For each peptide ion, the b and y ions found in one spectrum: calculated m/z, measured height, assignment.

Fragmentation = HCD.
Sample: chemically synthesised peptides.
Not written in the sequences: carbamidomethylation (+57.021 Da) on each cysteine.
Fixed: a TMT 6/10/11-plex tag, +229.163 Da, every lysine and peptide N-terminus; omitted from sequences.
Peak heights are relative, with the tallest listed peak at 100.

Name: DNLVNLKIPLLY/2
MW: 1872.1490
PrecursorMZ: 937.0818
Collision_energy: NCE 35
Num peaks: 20
295.165 6 y2
345.197 11 b1
459.240 9 b2
505.302 10 y4
572.324 14 b3
618.386 2 y5
628.392 98 b7++
671.393 15 b4
684.934 100 b8++
733.461 8 b9++
785.435 10 b5
790.003 41 b10++
846.545 23 b11++
898.520 8 b6
975.644 3 y6
1088.728 2 y7
1202.771 3 y8
1255.777 7 b7
1301.839 2 y9
1368.861 6 b8

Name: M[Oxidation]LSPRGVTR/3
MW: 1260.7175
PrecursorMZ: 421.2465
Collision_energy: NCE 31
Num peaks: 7
175.119 100 y1
343.209 100 y6++
377.206 50 b1
386.725 25 y7++
432.257 100 y4
443.267 75 y8++
490.290 50 b2

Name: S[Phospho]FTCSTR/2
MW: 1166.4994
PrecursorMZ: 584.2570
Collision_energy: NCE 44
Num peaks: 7
175.119 100 y1
276.167 16 y2
363.199 19 y3
397.169 14 b1
523.229 20 y4
624.277 25 y5
771.345 22 y6

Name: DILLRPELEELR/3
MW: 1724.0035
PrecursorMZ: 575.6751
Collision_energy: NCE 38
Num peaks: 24
175.119 52 y1
288.203 100 y2
345.197 25 b1
417.246 14 y3
420.779 29 b5++
443.237 11 y7++
458.281 32 b2
469.305 2 b6++
521.288 2 y8++
533.827 22 b7++
546.288 8 y4
571.365 54 b3
577.830 4 y9++
590.369 13 b8++
634.372 6 y10++
654.890 45 b9++
659.372 22 y5
684.449 16 b4
690.914 35 y11++
719.411 86 b10++
775.953 11 b11++
788.415 8 y6
885.468 55 y7
1066.646 1 b7

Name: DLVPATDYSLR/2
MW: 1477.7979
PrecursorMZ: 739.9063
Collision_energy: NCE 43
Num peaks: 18
175.119 44 y1
288.203 6 y2
345.197 100 b1
375.235 6 y3
458.281 72 b2
538.298 59 y4
557.350 58 b3
653.325 3 y5
654.402 2 b4
725.440 5 b5
754.373 1 y6
825.410 2 y7
826.487 1 b6
922.463 21 y8
941.514 9 b7
1021.531 4 y9
1104.578 1 b8
1134.615 9 y10

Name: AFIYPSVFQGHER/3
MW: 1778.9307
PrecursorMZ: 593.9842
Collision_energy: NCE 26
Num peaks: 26
175.119 8 y1
221.114 2 y3++
249.625 3 y4++
301.207 3 b1
304.162 7 y2
313.654 7 y5++
387.188 35 y6++
436.722 13 y7++
441.220 6 y3
448.276 17 b2
480.238 3 y8++
498.242 46 y4
528.765 90 y9++
561.360 98 b3
610.296 11 y10++
626.300 37 y5
724.423 100 b4
738.896 2 b11++
773.369 62 y6
803.417 3 b12++
872.437 14 y7
908.508 17 b6
959.469 18 y8
1007.576 12 b7
1056.522 26 y9
1154.645 3 b8

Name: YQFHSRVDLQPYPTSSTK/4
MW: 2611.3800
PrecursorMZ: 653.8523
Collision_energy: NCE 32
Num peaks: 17
376.276 8 y1
421.554 3 b8+++
425.248 19 y6++
459.249 2 b9+++
477.323 9 y2
501.935 37 b10+++
534.286 6 b11+++
555.306 2 y8++
564.355 10 y3
574.314 1 b7++
631.828 11 b8++
651.387 19 y4
688.370 15 b9++
752.399 100 b10++
800.925 7 b11++
849.488 39 y6
882.457 28 b12++

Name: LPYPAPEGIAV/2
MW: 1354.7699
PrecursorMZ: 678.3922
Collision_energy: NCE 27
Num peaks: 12
118.086 2 y1
189.123 14 y2
343.254 9 b1
359.229 1 y4
585.324 14 y6
603.370 20 b3
753.414 3 y8
771.460 100 b5
997.556 6 b7
1054.577 45 b8
1167.661 11 b9
1238.698 1 b10

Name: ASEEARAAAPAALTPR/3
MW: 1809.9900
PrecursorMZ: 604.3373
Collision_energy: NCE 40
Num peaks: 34
175.119 35 y1
272.172 33 y2
301.207 16 b1
363.219 10 y7++
373.219 8 y3
388.239 11 b2
437.235 26 b6++
472.754 4 b7++
486.303 8 y4
508.272 8 b8++
517.282 41 b3
543.791 31 b9++
547.825 4 y11++
557.341 17 y5
583.344 66 y12++
592.317 12 b10++
627.836 67 b11++
646.325 73 b4
647.865 13 y13++
663.354 100 b12++
712.386 4 y14++
717.362 17 b5
719.896 31 b13++
725.430 75 y7
755.902 11 y15++
770.420 11 b14++
796.468 26 y8
818.946 16 b15++
867.505 27 y9
938.542 40 y10
1015.537 2 b8
1086.574 3 b9
1254.664 6 b11
1325.701 6 b12

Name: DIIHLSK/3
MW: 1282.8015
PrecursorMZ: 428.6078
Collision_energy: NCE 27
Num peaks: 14
288.700 3 y3++
345.197 6 b1
354.716 100 b4++
357.229 25 y4++
376.276 13 y1
411.258 14 b5++
454.774 6 b6++
458.281 21 b2
463.308 89 y2
470.313 2 y6++
571.365 68 b3
576.392 48 y3
708.424 8 b4
713.451 3 y4

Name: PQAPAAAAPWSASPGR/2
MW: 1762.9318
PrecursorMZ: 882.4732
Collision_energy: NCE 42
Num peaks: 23
175.119 19 y1
232.140 2 y2
327.223 3 b1
329.193 27 y3
416.225 12 y4
455.282 100 b2
487.262 9 y5
526.319 41 b3
574.294 6 y6
623.371 3 b4
694.409 14 b5
760.374 2 y7
765.446 19 b6
836.483 22 b7
857.426 14 y8
907.520 22 b8
928.464 5 y9
999.501 5 y10
1070.538 3 y11
1141.575 3 y12
1238.628 20 y13
1309.665 5 y14
1437.723 2 y15